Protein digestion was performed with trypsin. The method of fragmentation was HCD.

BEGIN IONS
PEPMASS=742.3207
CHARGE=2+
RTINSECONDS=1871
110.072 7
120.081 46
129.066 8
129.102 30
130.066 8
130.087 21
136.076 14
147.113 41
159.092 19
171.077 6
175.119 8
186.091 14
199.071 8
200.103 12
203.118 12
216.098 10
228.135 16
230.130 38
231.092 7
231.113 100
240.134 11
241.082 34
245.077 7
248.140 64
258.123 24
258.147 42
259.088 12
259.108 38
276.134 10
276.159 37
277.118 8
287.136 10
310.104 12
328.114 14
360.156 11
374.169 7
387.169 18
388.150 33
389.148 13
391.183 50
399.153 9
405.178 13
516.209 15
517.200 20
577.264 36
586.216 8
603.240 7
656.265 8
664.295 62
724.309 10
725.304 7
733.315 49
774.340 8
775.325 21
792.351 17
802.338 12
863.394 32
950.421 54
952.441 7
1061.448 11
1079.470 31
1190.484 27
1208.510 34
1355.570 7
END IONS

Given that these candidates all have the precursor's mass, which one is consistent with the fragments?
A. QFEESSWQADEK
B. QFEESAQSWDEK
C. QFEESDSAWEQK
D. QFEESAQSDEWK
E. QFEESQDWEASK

QFEESAQSWDEK, labeled B.

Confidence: 99%
Explained peaks: 120.081 [imm. F], 129.102 [y1-H2O+], 130.087 [y1-NH3+], 147.113 [y1+], 159.092 [imm. W], 200.103 [int. AQ], 216.098 [int. QS], 245.077 [int. DE], 248.140 [a2+], 258.123 [b2-H2O+], 258.147 [y2-H2O+], 259.108 [b2-NH3+], 276.134 [b2+], 276.159 [y2+], 277.118 [int. FE], 287.136 [int. SAQ], 374.169 [int. SAQS], 387.169 [b3-H2O+], 388.150 [b3-NH3+], 389.148 [int. SWD], 391.183 [y3+], 405.178 [b3+], 516.209 [b4-H2O+], 517.200 [b4-NH3+], 577.264 [y4+], 603.240 [b5-H2O+], 664.295 [y5+], 733.315 [prec-H2O++], 774.340 [y6-H2O+], 775.325 [y6-NH3+], 792.351 [y6+], 802.338 [b7-H2O+], 863.394 [y7+], 950.421 [y8+], 1061.448 [y9-H2O+], 1079.470 [y9+], 1190.484 [b10-H2O+], 1208.510 [y10+], 1355.570 [y11+]